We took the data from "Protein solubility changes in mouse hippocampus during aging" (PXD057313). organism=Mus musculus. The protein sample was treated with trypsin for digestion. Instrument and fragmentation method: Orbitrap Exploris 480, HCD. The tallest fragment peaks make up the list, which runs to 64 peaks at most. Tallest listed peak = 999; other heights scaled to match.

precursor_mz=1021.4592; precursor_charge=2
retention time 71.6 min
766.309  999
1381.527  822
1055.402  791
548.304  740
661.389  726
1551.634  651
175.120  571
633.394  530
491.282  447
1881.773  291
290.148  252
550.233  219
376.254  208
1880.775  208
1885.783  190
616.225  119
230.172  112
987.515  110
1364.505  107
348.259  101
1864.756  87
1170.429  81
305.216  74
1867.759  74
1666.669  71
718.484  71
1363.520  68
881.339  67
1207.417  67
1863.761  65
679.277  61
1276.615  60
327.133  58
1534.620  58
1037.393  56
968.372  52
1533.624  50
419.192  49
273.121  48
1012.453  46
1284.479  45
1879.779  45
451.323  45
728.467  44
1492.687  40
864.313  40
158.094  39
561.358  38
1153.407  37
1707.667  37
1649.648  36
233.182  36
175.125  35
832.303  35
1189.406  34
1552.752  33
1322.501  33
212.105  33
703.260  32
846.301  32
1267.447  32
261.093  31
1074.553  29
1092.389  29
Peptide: (+304.21)-ADGIPNDSSDSEMEDR [confident]
Molecular formula: C74[13C]7H129N21[15N]2O36S
Theoretical neutral mass: 2040.8867 Da
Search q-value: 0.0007
Species: Mus musculus
Peaks accounted for:
158.09: y1-NH3
175.12: y1
212.11: int. PN
261.09: int. EM
273.12: y2-NH3
290.15: y2
305.22: cleaved tag
327.13: int. PND
348.26: a1
376.25: b1
419.19: y3
491.28: b2
548.30: b3
550.23: y4
616.23: int. PNDSSD
633.39: a4
661.39: b4
679.28: y5
766.31: y6
864.31: y7-NH3
881.34: y7
968.37: y8
987.52: b7
1012.45: precursor-H2O²⁺
1037.39: y9-H2O
1055.40: y9
1074.55: b8
1153.41: y10-NH3
1170.43: y10
1267.45: y11-NH3
1276.62: b10
1284.48: y11
1363.52: y12-H2O
1364.51: y12-NH3
1381.53: y12
1492.69: b12
1533.62: y14-H2O
1534.62: y14-NH3
1551.63: y14
1649.65: y15-NH3
1666.67: y15